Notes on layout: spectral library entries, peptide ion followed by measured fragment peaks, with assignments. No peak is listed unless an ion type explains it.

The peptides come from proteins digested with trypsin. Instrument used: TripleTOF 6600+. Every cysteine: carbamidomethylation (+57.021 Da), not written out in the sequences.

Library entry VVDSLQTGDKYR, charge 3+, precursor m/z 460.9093
1182.58: 100 "y10"
171.15: 45 "a2"
1281.64: 43 "y11"
199.15: 31 "b2"
739.37: 28 "y6"
638.32: 14 "y5"
867.44: 10 "y7"
1067.55: 10 "y9"
582.78: 9 "y10-H2O²⁺"
338.18: 8 "y2"
721.36: 3 "y6-H2O"
Estimated confidence: almost certain, 99%